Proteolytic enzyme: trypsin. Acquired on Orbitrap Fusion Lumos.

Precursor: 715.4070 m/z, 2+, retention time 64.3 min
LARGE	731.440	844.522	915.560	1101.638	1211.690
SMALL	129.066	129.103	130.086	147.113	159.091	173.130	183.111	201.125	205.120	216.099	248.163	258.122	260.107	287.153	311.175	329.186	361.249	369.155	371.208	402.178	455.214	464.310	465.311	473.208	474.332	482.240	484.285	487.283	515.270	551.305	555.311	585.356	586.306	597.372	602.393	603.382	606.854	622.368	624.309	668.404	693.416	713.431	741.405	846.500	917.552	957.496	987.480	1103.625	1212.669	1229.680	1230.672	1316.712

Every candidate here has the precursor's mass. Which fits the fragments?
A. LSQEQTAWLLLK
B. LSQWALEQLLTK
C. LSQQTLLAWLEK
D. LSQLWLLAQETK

Choose B, LSQWALEQLLTK.

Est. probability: 0.99
Assignments: 129.103 -> y1-H2O | 130.086 -> y1-NH3 | 147.113 -> y1 | 159.091 -> imm(W) | 173.130 -> a2 | 183.111 -> b2-H2O | 201.125 -> b2 | 216.099 -> internal-SQ | 248.163 -> y2 | 311.175 -> b3-H2O | 329.186 -> b3 | 361.249 -> y3 | 402.178 -> internal-SQW | 474.332 -> y4 | 484.285 -> internal-LEQL | 515.270 -> b4 | 585.356 -> y5-NH3 | 586.306 -> b5 | 602.393 -> y5 | 713.431 -> y6-H2O | 731.440 -> y6 | 844.522 -> y7 | 915.560 -> y8 | 1101.638 -> y9 | 1211.690 -> y10-H2O | 1212.669 -> y10-NH3 | 1229.680 -> y10 | 1316.712 -> y11